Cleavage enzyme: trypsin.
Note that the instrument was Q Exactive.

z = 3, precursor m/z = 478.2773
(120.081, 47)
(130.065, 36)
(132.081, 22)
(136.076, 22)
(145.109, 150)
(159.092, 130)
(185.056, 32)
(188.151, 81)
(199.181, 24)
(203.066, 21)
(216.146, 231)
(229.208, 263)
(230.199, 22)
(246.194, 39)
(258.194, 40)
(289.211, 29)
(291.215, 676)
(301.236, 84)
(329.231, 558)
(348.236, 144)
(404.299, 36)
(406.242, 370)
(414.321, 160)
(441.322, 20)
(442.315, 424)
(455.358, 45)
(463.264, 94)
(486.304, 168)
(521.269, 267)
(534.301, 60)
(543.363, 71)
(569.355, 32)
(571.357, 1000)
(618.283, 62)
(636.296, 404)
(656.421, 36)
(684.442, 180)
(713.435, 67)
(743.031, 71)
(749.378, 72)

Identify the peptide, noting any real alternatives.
{"[+144.1021]-LIDLGGWADGK[+144.1021]": "probable"}

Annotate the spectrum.
y1 (291.215) | b3 (486.304) | whole tag (145.109) | y2 (348.236) | immonium W (159.092) | y3 (463.264) | b6 (713.435) | y4 (534.301) | b1 (258.194) | a1 (230.199)